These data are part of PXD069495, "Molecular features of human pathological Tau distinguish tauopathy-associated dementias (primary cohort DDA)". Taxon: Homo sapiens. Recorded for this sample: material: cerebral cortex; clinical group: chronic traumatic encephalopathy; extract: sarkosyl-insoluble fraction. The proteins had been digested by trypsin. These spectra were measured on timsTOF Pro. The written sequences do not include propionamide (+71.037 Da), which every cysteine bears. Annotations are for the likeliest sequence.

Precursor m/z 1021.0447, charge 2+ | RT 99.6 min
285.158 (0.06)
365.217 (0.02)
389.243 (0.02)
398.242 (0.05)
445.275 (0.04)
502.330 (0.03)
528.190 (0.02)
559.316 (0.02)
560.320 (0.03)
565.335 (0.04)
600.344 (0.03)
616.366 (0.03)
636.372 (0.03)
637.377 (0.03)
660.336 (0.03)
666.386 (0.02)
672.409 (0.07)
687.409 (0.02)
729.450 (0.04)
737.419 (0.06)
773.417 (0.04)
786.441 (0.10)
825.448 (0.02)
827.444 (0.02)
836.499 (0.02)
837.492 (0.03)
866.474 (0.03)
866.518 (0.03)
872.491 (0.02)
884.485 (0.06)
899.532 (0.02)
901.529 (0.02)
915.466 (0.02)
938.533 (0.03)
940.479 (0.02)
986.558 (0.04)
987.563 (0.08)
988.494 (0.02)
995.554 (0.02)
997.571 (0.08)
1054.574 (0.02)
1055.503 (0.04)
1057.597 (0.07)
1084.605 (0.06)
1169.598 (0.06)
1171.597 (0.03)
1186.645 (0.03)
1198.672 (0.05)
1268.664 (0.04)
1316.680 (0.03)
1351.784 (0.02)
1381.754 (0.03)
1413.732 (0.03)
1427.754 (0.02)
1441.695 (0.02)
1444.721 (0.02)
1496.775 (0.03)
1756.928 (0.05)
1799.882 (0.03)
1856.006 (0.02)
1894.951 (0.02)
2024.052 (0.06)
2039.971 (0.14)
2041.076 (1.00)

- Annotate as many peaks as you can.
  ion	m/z
b3	285.158
y3	389.243
b4	398.242
y4	502.330
y5	616.366
b6	660.336
y6	729.450
b7	773.417
y7	866.518
b8	872.491
y8	995.554
y9	1169.598
y10	1268.664
y11	1381.754
y12	1496.775
y14	1756.928
y15	1856.006
b16	1894.951
precursor	2041.076

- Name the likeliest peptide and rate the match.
  GQVLFDLVCEHLNLLEK
Confidence: 0.99
Other candidates: none close

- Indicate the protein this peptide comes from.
  Band 4.1-like protein 1 (EPB41L1, Q9H4G0), residues 119 to 135.

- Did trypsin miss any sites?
  It has none.

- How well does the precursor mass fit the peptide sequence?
  m/z calculated: 1021.0430. Resulting error: +1.7 ppm.